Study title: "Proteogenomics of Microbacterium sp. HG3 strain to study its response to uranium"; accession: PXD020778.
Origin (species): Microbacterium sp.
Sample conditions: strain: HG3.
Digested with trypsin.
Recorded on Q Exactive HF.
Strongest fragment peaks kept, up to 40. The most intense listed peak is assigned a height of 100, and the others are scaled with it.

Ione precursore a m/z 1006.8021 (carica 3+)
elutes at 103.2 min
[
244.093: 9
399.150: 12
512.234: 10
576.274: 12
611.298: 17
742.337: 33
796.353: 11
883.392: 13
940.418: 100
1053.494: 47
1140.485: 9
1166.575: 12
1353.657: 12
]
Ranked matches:
1. NHM[Oxidation]IVMPDADLDQAVDALIGSGYGSAGER [0.90]
PTMs: oxidation on M3 | Theoretical neutral mass: 3017.3859 Da | Error: -0.5 ppm | Share of listed intensity explained: 96% | Bond coverage: 11 of 28 | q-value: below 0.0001 | Measured neutral mass: 3017.384 Da | Order not fixed by the main ion series: N1-M3, P7-D10, L11-A17, G22-Y23, G24-R29
Fragment matches:
- int(DQ), 244.093
- b3+, 399.150
- b4+, 512.234
- y6+, 576.274
- b5+, 611.298
- b6+, 742.337
- y8+, 796.353
- y9+, 883.392
- y10+, 940.418
- y11+, 1053.494
- b10+, 1140.485
- y12+, 1166.575